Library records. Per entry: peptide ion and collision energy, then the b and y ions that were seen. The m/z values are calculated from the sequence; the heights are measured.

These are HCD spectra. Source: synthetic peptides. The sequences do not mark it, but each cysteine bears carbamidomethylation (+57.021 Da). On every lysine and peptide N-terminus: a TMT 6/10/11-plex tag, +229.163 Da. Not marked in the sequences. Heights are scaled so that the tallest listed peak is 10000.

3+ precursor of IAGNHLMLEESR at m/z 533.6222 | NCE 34
175.119; 1000 "y1"
262.151; 2600 "y2"
343.254; 400 "b1"
361.711; 10000 "b5++"
391.194; 800 "y3"
418.253; 3000 "b6++"
471.313; 400 "b3"
483.773; 1100 "b7++"
507.755; 600 "y8++"
520.236; 1500 "y4"
540.315; 400 "b8++"
585.356; 8901 "b4"
604.837; 200 "b9++"
633.320; 3401 "y5"
764.361; 8101 "y6"
877.445; 2100 "y7"

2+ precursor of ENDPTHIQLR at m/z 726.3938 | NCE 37
175.119; 2200 "y1"
288.203; 300 "y2"
359.213; 1100 "b1"
416.262; 400 "y3"
462.225; 1500 "b6++"
473.256; 800 "b2"
518.767; 500 "b7++"
529.346; 400 "y4"
582.796; 900 "b8++"
588.283; 7700 "b3"
639.338; 300 "b9++"
666.405; 400 "y5"
685.335; 200 "b4"
786.383; 1600 "b5"
864.505; 10000 "y7"
923.442; 900 "b6"
979.532; 200 "y8"
1036.526; 300 "b7"
1093.575; 600 "y9"
1164.585; 300 "b8"

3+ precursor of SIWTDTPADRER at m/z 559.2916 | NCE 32
175.119; 700 "y1"
230.635; 1801 "y3++"
304.162; 100 "y2"
317.202; 300 "b1"
372.193; 900 "y6++"
422.717; 10000 "y7++"
430.286; 700 "b2"
460.263; 200 "y3"
480.231; 100 "y8++"
616.366; 600 "b3"
623.794; 200 "y10++"
680.336; 100 "y11++"
686.857; 100 "b10++"
717.413; 300 "b4"
743.379; 300 "y6"
751.378; 500 "b11++"
832.440; 5000 "b5"
844.427; 100 "y7"
933.488; 300 "b6"
1216.605; 300 "b9"

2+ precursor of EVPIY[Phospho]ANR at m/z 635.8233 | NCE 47
175.119; 4399 "y1"
289.162; 800 "y2"
359.213; 10000 "b1"
458.281; 6001 "b2"
555.334; 1000 "b3"
603.229; 300 "y4"
668.418; 1500 "b4"
813.365; 800 "y6"
911.448; 100 "b5"
912.434; 300 "y7"

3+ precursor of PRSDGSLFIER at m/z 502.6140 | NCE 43
175.119; 10000 "y1"
242.166; 1700 "b2++"
282.661; 100 "y4++"
285.682; 500 "b3++"
304.162; 1600 "y2"
343.195; 5298 "b4++"
371.706; 600 "b5++"
415.222; 2600 "b6++"
417.246; 2800 "y3"
471.764; 3201 "b7++"
545.298; 1801 "b8++"
564.314; 4199 "y4"
601.840; 200 "b9++"
666.361; 500 "b10++"
677.398; 1000 "y5"
685.383; 600 "b4"
742.405; 200 "b5"
821.452; 2200 "y7"
829.437; 1000 "b6"
936.479; 400 "y8"
942.521; 1100 "b7"
1023.511; 500 "y9"
1089.589; 300 "b8"

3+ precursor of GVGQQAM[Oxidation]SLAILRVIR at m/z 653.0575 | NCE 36
175.119; 10000 "y1"
287.192; 1154 "b1"
288.203; 769 "y2"
385.274; 385 "y6++"
386.260; 2693 "b2"
387.271; 1538 "y3"
420.793; 769 "y7++"
443.282; 1923 "b3"
477.335; 2307 "y8++"
520.851; 1923 "y9++"
571.340; 5771 "b4"
656.457; 769 "y5"
699.399; 4614 "b5"
770.436; 3845 "b6"
785.951; 769 "b13++"
786.456; 1154 "y14++"
835.485; 1154 "b14++"
835.990; 1154 "y15++"
840.578; 1154 "y7"
892.027; 1538 "b15++"
917.471; 385 "b7"
953.662; 385 "y8"
1004.503; 769 "b8"
1040.694; 1154 "y9"